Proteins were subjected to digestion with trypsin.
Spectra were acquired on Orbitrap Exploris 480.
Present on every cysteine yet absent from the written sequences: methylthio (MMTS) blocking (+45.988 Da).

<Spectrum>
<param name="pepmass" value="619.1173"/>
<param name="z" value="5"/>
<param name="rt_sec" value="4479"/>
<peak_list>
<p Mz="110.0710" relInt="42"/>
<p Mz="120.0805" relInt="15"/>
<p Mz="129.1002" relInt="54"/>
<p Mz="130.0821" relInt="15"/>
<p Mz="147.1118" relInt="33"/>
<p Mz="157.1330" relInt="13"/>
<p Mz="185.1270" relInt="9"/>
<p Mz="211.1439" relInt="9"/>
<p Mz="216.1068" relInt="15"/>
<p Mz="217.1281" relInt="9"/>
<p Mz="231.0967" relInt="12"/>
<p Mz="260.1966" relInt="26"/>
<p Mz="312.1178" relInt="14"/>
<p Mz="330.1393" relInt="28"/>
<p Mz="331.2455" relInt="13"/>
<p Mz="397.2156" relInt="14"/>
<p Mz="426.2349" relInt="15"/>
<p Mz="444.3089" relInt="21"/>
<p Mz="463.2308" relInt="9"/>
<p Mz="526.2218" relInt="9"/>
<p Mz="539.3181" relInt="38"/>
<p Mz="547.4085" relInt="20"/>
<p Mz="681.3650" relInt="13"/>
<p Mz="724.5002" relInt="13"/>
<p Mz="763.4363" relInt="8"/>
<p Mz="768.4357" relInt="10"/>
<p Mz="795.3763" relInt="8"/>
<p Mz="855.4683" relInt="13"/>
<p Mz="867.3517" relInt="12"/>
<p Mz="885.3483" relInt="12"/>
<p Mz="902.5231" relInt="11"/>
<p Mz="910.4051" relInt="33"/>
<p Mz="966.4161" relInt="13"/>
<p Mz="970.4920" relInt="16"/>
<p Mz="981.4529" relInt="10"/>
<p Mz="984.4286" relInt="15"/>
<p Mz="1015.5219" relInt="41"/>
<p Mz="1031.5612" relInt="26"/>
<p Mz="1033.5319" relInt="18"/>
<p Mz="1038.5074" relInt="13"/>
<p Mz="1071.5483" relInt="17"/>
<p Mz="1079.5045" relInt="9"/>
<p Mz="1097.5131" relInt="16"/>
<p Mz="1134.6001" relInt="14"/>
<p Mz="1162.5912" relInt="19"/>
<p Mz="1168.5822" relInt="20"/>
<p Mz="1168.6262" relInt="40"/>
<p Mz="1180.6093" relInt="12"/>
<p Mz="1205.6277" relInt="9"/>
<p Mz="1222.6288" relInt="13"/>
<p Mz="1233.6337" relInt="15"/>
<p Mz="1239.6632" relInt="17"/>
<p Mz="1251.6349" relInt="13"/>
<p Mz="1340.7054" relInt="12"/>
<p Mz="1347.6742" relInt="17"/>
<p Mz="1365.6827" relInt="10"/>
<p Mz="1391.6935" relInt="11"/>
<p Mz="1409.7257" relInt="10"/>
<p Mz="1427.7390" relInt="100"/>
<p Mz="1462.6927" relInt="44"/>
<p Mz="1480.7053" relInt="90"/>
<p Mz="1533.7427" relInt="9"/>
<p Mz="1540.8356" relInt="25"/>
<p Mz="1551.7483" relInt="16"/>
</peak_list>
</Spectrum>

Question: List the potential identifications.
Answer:
- EEALKPLHDFANDAISTAHEEETVLALK, very high

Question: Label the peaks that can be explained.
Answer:
* 110.0710 = Imm-H
* 120.0805 = Imm-F
* 147.1118 = y(1)
* 157.1330 = int AL-28
* 185.1270 = int AL
* 211.1439 = int PL
* 231.0967 = a(2)
* 260.1966 = y(2)
* 312.1178 = b(3)-18
* 463.2308 = int PLHD
* 763.4363 = b(7)-18
* 902.5231 = y(8)
* 1015.5219 = b(9)-18
* 1031.5612 = y(9)
* 1033.5319 = b(9)
* 1162.5912 = b(10)-18
* 1168.6262 = y(10)
* 1180.6093 = b(10)
* 1222.6288 = y(11)-17
* 1233.6337 = b(11)-18
* 1239.6632 = y(11)
* 1251.6349 = b(11)
* 1340.7054 = y(12)
* 1347.6742 = b(12)-18
* 1365.6827 = b(12)
* 1409.7257 = y(13)-18
* 1427.7390 = y(13)
* 1462.6927 = b(13)-18
* 1480.7053 = b(13)
* 1533.7427 = b(14)-18
* 1540.8356 = y(14)
* 1551.7483 = b(14)

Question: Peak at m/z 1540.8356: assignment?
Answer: The peak at m/z 1540.8356 is y(14): the last 14 residues (ISTAHEEETVLALK), charge 1+.

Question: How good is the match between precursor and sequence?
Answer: Compared with the calculated m/z (619.1175), the error amounts to -0.3 ppm.